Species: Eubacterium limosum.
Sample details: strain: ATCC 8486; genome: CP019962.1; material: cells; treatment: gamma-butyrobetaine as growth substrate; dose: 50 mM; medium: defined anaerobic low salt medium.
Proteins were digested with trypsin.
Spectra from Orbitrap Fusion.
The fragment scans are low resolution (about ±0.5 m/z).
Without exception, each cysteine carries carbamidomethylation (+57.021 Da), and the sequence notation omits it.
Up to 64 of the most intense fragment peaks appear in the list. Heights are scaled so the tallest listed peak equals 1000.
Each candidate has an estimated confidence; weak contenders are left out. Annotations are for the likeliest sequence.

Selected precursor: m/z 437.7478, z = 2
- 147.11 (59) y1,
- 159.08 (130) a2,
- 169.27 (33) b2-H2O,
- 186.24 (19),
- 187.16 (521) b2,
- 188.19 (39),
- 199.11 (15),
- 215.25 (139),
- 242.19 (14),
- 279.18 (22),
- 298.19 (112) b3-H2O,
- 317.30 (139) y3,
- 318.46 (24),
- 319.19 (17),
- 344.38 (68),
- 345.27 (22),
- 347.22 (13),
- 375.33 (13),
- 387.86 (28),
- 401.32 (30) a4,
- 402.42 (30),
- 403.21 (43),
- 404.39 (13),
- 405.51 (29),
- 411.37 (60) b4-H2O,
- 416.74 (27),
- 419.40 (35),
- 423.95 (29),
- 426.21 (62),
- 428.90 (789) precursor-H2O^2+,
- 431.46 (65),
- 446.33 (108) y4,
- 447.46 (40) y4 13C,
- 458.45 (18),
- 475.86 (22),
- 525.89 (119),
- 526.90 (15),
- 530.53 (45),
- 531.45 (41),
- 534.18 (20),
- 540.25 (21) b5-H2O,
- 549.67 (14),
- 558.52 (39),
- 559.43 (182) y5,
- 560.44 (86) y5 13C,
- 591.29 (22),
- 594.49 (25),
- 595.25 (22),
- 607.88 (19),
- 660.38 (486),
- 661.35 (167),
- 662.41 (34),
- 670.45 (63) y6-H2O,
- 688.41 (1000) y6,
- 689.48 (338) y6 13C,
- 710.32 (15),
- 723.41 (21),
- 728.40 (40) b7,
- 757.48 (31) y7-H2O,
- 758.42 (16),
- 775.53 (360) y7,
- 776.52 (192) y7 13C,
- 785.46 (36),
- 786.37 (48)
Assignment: VSEIEGLK
Estimated confidence: high
Calculated mass: 873.4807 Da
Precursor error: +0.3 ppm
Share of listed intensity explained: 68%
Cleavages seen: 6 of 7
Neutral mass: 873.481 Da
Order not fixed by the main ion series: G6-L7